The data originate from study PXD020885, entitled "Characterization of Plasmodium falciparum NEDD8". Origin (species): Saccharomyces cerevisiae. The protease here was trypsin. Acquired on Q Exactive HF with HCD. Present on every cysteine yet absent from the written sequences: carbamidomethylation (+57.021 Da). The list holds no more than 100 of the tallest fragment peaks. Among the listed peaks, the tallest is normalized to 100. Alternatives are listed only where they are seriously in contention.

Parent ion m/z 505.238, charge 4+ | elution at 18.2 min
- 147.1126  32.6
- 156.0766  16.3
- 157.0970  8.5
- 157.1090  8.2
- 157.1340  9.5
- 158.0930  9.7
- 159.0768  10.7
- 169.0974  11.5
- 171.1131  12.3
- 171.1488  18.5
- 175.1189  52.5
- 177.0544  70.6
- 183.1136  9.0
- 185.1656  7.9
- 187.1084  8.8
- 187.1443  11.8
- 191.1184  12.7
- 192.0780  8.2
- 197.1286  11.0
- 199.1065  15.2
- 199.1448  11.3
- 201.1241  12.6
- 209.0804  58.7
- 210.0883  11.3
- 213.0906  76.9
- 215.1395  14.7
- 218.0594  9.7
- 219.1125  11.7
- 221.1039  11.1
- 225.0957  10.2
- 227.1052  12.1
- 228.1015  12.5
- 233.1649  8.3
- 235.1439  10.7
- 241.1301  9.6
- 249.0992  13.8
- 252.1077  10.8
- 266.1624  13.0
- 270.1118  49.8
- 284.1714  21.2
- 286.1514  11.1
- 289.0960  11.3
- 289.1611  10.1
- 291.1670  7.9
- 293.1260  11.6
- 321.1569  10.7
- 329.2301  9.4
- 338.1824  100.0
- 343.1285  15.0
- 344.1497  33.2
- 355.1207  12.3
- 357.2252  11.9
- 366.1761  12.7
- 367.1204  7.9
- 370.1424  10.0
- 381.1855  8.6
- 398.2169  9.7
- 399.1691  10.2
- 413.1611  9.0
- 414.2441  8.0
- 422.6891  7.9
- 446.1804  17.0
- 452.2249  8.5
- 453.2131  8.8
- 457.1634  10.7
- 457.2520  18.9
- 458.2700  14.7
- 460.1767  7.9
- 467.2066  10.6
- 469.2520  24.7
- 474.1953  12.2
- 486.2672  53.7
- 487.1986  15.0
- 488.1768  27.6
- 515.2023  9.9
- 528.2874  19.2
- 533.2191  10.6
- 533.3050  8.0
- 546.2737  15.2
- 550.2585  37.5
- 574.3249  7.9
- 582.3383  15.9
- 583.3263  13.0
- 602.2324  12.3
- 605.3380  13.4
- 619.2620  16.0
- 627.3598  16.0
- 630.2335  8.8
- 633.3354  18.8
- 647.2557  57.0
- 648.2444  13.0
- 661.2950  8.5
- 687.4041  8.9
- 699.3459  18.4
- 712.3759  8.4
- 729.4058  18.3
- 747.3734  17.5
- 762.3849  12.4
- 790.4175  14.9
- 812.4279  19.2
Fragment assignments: 147.1126 = y1+ +K, 284.1714 = y2+ +H, 398.2169 = y3+ +N, 469.2520 = y4+ +A, 582.3383 = y5+ +L, 729.4058 = y6+ +F, 286.1514 = b2+ +RE, 446.1804 = b3+ +C, 533.2191 = b4+ +S, 647.2557 = b5+ +N, 266.1624 = y2-H2O+, 381.1855 = y3-NH3+, 452.2249 = y4-NH3+, 712.3759 = y6-NH3+, 515.2023 = b4-H2O+, 630.2335 = b5-NH3+, 619.2620 = a5+
Candidate sequences:
  RECSNPTCGAGVFLANHK	99%
Molecular formula: C83H132N28O27S2
Calculated monoisotopic mass: 2016.9258 Da
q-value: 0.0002
Protein: Ubiquitin-ribosomal protein eS31 fusion protein (RPS31, P05759)
Location: 119-136
Organism: Saccharomyces cerevisiae
Precursor neutral mass: 2016.923 Da